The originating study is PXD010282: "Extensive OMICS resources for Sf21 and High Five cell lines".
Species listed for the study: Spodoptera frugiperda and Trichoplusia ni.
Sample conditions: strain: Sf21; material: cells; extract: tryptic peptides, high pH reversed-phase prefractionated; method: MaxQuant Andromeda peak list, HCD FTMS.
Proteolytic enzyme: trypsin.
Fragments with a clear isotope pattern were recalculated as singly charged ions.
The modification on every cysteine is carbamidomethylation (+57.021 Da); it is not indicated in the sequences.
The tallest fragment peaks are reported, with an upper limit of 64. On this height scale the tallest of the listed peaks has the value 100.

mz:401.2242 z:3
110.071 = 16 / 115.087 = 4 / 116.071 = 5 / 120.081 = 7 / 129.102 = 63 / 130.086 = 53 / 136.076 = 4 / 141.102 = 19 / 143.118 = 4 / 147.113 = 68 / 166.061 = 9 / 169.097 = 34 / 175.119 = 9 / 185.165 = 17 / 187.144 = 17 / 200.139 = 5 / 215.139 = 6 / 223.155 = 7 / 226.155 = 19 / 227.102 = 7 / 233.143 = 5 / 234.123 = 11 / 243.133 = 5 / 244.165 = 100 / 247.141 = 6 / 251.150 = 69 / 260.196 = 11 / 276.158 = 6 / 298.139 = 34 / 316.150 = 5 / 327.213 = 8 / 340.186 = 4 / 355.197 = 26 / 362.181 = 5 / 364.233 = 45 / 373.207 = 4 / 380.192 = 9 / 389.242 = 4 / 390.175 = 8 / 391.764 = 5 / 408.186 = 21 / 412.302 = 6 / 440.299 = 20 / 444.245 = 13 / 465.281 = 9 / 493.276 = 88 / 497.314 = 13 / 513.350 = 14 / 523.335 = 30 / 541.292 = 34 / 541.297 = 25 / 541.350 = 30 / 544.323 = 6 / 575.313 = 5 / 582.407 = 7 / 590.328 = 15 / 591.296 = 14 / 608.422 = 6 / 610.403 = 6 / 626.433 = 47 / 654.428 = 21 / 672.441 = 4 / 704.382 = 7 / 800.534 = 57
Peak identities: 147.11 y1, 244.17 y2, 373.21 y3, 444.25 y4, 541.30 y5, 355.20 y7++, 251.15 b2, 364.23 b3, 493.28 b4, 247.14 b4++, 590.33 b5, 129.10 y1-H2O, 130.09 y1-NH3, 226.16 y2-H2O, 223.16 a2, 465.28 a4, 141.10 int(PA-CO), 169.10 int(PA), 215.14 int(LE-CO), 227.10 int(EP), 243.13 int(LE), 298.14 int(EPA), 340.19 int(LEP), 362.18 int(HLE-H2O), 380.19 int(HLE), 110.07 immonium H
ID: LHLEPAPAEPK (firm)
Formula: C55H88N14O16
Mass error: +0.4 ppm
Explained intensity: 60%
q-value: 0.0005
Precursor neutral mass: 1200.651 Da
Order not fixed by the main ion series: L1-H2